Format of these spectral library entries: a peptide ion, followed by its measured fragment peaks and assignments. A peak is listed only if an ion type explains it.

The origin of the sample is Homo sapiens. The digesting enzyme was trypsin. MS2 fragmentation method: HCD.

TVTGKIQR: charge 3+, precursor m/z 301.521
101.072:13 immonium Q; 112.088:3 immonium R-17; 131.082:6 int(TG-28); 158.093:4 y1-17;
159.077:6 int(TG); 173.130:100 a2; 175.120:28 y1; 186.125:13 int(GK);
201.125:10 b2; 242.151:2 int(IQ); 264.170:9 y4-17(2+); 269.162:2 int(TGK-18);
272.683:14 y4(2+); 286.152:6 y2-17; 287.175:2 int(TGK); 303.179:20 y2;
342.713:5 y6-18(2+); 351.718:36 y6(2+); 400.258:3 int(TGKI); 416.264:44 y3;
544.360:10 y4; 601.381:14 y5; 702.429:2 y6
Match probability: 0.99